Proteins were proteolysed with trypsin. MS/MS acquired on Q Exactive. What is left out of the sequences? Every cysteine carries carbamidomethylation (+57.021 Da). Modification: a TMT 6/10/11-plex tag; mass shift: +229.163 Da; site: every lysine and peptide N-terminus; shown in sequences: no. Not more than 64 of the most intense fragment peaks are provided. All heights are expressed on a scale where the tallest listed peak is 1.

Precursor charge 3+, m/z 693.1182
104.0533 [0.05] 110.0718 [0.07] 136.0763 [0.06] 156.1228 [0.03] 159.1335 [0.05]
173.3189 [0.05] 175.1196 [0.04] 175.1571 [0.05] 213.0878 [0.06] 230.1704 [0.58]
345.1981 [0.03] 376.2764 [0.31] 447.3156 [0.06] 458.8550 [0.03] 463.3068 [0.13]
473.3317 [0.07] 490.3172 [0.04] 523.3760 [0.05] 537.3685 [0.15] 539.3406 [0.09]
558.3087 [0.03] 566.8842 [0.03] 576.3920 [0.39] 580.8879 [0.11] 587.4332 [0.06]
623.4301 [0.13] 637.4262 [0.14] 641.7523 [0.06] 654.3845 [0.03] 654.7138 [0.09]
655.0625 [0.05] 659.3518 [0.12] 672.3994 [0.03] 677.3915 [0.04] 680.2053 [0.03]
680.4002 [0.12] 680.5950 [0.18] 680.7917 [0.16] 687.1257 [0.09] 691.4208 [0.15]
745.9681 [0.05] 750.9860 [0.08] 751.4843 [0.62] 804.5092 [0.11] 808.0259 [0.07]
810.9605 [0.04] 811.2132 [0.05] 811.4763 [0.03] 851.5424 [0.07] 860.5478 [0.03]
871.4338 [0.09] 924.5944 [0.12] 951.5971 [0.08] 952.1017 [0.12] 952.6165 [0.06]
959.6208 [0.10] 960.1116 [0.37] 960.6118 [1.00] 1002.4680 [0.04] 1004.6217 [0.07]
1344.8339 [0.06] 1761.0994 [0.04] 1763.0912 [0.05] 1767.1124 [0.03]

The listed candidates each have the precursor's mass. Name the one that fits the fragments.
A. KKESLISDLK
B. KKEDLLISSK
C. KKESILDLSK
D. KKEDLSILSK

The peptide is KKESILDLSK (C).

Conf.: 99%
Marked peaks: cleaved tag = 230.1704, y1 = 376.2764, y2 = 463.3068, b3 2+ = 537.3685, y3 = 576.3920, b4 2+ = 580.8879, b1 = 587.4332, b5 2+ = 637.4262, p-H2O 3+ = 687.1257, y4 = 691.4208, y9 2+ = 745.9681, b7 2+ = 751.4843, y5 = 804.5092, b8 2+ = 808.0259, b9 2+ = 851.5424, y7 = 1004.6217